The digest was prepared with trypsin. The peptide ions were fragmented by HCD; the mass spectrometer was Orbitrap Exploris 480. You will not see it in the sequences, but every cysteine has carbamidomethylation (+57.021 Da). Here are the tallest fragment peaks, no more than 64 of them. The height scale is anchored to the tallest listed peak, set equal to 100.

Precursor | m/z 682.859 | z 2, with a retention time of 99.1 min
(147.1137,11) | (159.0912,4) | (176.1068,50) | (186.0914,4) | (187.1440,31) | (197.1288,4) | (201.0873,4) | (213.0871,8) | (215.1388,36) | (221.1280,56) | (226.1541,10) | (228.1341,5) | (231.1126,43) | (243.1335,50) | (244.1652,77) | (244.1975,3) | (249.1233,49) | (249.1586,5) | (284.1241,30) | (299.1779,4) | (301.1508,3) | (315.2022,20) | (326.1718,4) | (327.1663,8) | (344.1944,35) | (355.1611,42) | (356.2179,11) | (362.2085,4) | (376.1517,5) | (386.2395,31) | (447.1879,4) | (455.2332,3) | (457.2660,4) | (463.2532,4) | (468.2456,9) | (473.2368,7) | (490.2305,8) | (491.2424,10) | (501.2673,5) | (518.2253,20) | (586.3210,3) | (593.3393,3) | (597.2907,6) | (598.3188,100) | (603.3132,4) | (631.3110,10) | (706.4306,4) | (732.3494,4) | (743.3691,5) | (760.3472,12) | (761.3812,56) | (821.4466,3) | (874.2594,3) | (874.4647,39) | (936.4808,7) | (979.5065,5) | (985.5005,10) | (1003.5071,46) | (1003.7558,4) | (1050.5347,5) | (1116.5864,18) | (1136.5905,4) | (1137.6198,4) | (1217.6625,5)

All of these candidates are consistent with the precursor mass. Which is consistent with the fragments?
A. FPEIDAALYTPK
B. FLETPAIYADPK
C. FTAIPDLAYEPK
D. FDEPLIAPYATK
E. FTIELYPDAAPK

E, which is FTIELYPDAAPK. Matched b and y ions per candidate: 3 for A, 5 for B, 5 for C, 2 for D and 12 for E.

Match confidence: 0.99
Assigned peaks: 147.1137 (y1), 244.1652 (y2), 315.2022 (y3), 386.2395 (y4), 501.2673 (y5), 598.3188 (y6), 761.3812 (y7), 874.4647 (y8), 1003.5071 (y9), 1116.5864 (y10), 249.1233 (b2), 362.2085 (b3), 226.1541 (y2-18), 743.3691 (y7-18), 985.5005 (y9-18), 231.1126 (b2-18), 344.1944 (b3-18), 473.2368 (b4-18), 586.3210 (b5-18), 221.1280 (a2), 187.1440 (int TI-28), 197.1288 (int TI-18), 213.0871 (int PD), 215.1388 (int TI), 243.1335 (int IE), 284.1241 (int PDA), 355.1611 (int PDAA), 356.2179 (int IEL), 376.1517 (int YPD), 447.1879 (int YPDA), 457.2660 (int TIEL)